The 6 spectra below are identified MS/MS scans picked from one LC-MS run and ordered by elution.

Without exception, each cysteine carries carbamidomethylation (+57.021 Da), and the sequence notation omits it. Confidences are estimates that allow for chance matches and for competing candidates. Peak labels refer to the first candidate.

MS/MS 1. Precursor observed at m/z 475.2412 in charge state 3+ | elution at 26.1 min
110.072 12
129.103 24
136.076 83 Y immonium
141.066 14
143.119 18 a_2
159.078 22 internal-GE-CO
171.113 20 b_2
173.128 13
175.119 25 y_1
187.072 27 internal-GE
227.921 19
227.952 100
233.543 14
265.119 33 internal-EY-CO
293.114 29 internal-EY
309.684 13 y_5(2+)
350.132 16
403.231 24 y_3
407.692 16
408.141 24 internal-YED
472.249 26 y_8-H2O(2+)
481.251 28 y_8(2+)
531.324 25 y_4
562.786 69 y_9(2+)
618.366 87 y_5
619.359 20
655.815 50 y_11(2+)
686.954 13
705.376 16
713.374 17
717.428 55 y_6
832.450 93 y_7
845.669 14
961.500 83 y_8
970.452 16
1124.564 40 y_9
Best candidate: LGEYEDVSKVER, probability 99%
Matched intensity: 73%
Precursor neutral mass: 1422.702 Da

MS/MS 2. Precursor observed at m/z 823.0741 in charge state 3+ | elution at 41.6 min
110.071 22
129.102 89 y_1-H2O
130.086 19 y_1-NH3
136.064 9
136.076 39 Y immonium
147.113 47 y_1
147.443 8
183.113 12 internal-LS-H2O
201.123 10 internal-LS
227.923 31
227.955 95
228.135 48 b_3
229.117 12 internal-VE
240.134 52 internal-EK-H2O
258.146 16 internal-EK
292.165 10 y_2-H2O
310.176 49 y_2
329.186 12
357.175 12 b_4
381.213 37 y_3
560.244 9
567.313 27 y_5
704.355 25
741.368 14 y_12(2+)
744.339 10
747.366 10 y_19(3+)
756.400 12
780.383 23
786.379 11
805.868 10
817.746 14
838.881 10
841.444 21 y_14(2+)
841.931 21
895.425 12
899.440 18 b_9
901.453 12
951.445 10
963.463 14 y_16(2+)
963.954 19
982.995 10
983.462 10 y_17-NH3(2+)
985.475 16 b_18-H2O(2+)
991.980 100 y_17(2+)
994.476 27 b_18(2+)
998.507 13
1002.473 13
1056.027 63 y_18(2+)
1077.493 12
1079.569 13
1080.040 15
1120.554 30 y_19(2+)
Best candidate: GAVEKGEDLSCEERNLLSVAYK, probability 99%
Matched intensity: 64%
Precursor neutral mass: 2466.200 Da

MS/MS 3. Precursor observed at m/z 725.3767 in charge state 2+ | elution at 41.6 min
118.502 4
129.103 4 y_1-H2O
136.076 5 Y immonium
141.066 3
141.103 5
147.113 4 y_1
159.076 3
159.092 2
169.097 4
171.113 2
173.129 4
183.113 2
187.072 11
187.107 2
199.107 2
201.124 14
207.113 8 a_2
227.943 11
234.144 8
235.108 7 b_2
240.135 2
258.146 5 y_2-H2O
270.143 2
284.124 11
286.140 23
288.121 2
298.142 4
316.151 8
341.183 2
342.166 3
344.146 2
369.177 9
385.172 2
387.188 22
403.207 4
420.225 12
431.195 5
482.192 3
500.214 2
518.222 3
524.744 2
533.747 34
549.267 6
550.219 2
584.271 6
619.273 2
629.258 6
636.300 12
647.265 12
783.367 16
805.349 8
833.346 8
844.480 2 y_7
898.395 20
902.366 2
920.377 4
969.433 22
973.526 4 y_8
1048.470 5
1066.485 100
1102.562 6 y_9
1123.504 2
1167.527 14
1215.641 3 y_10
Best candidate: AYIEENLELVEK, probability 90%
Matched intensity: 9%
Precursor neutral mass: 1448.739 Da

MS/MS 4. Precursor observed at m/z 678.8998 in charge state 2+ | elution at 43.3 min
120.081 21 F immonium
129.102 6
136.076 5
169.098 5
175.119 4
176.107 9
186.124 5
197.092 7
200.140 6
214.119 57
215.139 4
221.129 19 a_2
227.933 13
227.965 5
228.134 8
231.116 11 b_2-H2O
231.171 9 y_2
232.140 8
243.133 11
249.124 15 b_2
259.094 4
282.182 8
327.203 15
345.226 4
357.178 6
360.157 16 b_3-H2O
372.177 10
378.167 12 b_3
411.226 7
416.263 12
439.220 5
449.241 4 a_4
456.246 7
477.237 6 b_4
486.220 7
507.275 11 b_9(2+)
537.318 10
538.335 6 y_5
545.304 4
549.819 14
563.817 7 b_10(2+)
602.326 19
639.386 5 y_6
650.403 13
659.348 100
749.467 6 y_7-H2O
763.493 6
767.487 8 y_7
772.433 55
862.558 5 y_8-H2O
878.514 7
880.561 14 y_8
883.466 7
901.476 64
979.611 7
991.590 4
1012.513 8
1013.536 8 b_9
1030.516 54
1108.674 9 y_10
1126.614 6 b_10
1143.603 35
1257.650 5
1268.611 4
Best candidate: FTEVLKTHGLLV, probability 99%
Matched intensity: 23%
Precursor neutral mass: 1355.785 Da
Another precursor seems to contribute: VNLEELGGEALGR, 2+, precursor 678.86. Ions: y_1 175.12, b_2 214.12, y_2 232.14, b_3 327.20, y_3 345.23, y_4 416.26, b_4 456.25, y_5 545.30, y_6 602.33, y_7 659.35, y_8 772.43, y_9 901.48, y_10 1030.52, y_11 1143.60, y_12 1257.65

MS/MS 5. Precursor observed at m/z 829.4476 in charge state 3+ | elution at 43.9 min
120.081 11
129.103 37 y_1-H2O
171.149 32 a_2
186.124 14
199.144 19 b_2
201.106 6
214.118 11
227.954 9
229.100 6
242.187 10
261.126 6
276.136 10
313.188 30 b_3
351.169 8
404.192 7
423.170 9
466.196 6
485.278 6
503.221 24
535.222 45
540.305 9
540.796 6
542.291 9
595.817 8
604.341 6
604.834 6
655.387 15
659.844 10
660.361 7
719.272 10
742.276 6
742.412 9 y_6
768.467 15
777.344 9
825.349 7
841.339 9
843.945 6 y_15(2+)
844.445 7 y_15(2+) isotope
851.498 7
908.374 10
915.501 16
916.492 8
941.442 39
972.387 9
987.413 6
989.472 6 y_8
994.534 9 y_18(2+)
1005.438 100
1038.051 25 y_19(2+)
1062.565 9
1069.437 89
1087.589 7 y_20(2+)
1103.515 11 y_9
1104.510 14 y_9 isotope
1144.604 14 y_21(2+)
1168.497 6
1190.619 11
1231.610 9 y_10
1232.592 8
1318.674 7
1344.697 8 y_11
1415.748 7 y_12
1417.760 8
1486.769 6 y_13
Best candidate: VVNVSSTLSLAALKNCSPELQQK, probability 99%
Matched intensity: 28%
Precursor neutral mass: 2485.321 Da

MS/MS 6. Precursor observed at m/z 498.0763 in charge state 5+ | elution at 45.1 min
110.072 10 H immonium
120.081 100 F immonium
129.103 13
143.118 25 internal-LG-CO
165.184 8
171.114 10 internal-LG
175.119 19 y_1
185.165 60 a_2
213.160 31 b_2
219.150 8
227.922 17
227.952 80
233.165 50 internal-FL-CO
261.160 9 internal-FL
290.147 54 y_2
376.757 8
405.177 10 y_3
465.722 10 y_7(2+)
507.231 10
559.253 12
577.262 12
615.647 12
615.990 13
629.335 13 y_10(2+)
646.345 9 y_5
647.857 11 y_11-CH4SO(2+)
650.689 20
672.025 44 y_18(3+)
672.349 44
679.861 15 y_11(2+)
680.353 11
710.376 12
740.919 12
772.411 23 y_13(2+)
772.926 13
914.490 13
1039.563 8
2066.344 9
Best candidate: LVFLGLDNAGKTTLLHM(ox)LKDDR, probability 90%
Matched intensity: 60%
Precursor neutral mass: 2485.345 Da

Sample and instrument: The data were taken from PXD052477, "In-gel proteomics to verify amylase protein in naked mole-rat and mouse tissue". Species in the dataset: Mus musculus and Heterocephalus glaber. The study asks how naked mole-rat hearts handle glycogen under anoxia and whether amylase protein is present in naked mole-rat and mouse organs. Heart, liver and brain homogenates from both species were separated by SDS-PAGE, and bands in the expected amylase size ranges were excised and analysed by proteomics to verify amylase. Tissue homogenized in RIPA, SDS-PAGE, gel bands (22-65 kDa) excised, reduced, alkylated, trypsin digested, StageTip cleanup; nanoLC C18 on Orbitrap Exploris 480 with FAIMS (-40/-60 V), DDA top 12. Experimental condition: extract: in-gel tryptic digest. The digest was prepared with trypsin. Data were collected with HCD fragmentation on Orbitrap Exploris 480.